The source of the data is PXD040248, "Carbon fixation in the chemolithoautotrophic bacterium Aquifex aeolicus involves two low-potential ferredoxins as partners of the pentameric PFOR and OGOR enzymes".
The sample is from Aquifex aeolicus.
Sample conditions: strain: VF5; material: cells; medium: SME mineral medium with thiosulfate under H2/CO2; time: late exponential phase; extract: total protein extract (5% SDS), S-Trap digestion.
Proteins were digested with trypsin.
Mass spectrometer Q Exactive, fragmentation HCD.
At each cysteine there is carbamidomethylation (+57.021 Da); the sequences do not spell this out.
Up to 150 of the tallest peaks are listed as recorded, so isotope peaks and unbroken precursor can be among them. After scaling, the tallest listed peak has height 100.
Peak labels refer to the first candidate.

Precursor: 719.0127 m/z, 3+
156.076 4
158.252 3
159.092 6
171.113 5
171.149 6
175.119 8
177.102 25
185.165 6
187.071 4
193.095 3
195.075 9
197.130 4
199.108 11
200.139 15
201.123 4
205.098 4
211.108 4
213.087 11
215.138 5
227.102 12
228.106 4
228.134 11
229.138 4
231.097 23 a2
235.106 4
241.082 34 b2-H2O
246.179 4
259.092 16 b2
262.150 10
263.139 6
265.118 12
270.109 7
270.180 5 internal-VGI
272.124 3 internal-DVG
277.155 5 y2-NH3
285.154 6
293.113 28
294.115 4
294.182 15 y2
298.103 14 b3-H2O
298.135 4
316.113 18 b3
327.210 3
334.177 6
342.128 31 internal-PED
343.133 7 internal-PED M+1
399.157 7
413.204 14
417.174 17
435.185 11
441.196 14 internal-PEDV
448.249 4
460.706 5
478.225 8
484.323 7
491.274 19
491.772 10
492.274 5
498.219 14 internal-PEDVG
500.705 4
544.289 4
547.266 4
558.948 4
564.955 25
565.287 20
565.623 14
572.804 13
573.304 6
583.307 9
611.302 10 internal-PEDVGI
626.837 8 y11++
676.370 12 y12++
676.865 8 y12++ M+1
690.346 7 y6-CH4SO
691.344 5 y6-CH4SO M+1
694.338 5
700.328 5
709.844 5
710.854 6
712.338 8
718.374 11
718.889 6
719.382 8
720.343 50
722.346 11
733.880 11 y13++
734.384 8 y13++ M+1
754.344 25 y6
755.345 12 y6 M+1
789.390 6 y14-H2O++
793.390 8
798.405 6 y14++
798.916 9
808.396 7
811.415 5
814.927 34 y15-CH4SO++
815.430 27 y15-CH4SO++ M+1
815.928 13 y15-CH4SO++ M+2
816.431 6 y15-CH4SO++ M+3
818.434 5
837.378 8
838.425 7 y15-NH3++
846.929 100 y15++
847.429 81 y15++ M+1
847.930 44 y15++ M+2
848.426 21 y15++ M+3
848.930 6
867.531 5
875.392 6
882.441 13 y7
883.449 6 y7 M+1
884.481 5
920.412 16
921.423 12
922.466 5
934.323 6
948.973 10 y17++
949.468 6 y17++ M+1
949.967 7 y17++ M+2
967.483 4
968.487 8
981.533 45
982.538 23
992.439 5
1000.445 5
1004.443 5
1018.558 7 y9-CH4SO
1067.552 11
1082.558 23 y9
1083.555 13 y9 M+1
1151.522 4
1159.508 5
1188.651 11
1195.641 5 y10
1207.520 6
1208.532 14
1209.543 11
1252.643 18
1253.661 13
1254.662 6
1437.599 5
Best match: EEGFPEDVGITVKPM(ox)SEFK
Confidence in the match: 0.99
Modified residues: oxidation on M15
Molecular formula: C96H147N21O33S
Explained intensity: 45%